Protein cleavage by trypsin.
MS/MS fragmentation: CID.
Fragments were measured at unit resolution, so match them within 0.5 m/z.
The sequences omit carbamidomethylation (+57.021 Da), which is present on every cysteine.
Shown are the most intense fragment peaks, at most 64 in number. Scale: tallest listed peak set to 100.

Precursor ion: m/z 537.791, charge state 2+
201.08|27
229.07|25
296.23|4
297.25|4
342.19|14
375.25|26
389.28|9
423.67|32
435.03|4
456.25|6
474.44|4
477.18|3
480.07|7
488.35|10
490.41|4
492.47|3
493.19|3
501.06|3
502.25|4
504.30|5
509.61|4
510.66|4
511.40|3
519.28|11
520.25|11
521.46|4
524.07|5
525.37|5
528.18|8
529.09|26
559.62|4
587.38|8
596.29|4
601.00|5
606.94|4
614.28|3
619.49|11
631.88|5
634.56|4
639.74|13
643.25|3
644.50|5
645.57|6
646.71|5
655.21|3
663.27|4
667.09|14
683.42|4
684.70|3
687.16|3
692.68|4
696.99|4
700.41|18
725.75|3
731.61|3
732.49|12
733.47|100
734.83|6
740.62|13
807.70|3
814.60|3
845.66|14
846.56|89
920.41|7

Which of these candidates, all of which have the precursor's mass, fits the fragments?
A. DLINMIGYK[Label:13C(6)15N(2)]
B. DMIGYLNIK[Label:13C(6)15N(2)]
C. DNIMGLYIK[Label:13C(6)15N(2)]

The answer is A. Match counts for b and y ions: 13 for A, 3 for B and 9 for C.

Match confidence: 99%
Peak annotations: 201.08 a2+, 229.07 b2+, 342.19 b3+, 375.25 y3+, 423.67 y7++, 456.25 b4+, 488.35 y4+, 529.09 p-H2O++, 587.38 b5+, 619.49 y5+, 683.42 b6-NH3+, 700.41 b6+, 733.47 y6+, 846.56 y7+, 920.41 b8+